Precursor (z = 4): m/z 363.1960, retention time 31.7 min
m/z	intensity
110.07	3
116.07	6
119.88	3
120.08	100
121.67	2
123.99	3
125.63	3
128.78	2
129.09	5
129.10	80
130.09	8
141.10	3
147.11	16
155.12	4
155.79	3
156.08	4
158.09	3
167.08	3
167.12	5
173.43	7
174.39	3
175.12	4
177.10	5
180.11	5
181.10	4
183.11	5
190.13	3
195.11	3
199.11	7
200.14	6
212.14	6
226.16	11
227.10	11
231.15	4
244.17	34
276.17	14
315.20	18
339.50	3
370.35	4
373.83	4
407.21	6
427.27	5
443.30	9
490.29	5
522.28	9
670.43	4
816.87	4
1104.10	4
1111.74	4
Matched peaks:
147.11,y1+
244.17,y2+
315.20,y3+
443.30,y4+
670.43,y6+
522.28,y9++
276.17,b2+
407.21,b3+
129.10,y1-H2O+
130.09,y1-NH3+
226.16,y2-H2O+
199.11,int. PE-CO
200.14,int. KA
227.10,int. PE
427.27,int. NIKA
120.08,F immonium
Likeliest peptide: FKMPEM[Oxidation]NIKAPK
Confidence: 99%
Modifications: oxidation on M6
Formula: C65H108N16O17S2
Precursor mass error: +2.0 ppm
Backbone bonds with an ion: 7 of 11
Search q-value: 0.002

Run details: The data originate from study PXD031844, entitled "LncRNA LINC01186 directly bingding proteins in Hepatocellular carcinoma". The sample under study is from Homo sapiens. The proteins were cleaved with trypsin. The instrument in this experiment was Orbitrap Fusion; ions were fragmented by HCD.